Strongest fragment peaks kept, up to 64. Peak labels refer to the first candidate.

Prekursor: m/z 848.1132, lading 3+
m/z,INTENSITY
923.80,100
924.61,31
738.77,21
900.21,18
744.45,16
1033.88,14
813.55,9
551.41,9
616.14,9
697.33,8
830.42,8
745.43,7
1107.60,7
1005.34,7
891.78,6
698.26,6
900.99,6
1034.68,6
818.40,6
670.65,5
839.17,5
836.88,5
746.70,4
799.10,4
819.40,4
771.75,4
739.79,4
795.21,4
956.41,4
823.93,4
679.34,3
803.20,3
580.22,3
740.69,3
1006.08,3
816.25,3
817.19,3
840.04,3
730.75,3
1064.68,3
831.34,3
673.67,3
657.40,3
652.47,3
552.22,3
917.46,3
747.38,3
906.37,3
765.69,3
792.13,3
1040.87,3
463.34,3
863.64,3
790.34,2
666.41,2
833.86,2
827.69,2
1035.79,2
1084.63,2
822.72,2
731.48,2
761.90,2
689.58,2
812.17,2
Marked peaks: 463.34 -> y2 | 744.45 -> y5 | 551.41 -> y6²⁺ | 923.80 -> y12²⁺ | 616.14 -> y12³⁺ | 1033.88 -> y14²⁺ | 697.33 -> b6 | 900.21 -> b13²⁺ | 738.77 -> y15³⁺ or y9-NH3²⁺ | 745.43 -> y5 isotope
Interpretation: DDVFGYPQQFEDK[TMT6plex]PALSK[TMT6plex], 99%
Modified residues: a TMT 6/10/11-plex tag on K13 and a TMT 6/10/11-plex tag on K18
Calculated monoisotopic mass: 2541.3157 Da
Backbone bonds with an ion: 5 of 17
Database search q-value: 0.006
Protein's organism: Homo sapiens
Order taken from the database: D1-F4, G5-Y6, P7-D12, P14-L16, S17-K18

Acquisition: The sample was prepared from Homo sapiens. Sample conditions: material: GFP-trap pulldown from cultured cells; treatment: GFP-trap pull-down; method: TMT 10plex, high-pH fractionated, SPS-MS3, Proteome Discoverer result file. Protein cleavage by trypsin. Peptides were fragmented with CID. Low-resolution MS/MS; allow 0.5 m/z on fragment masses.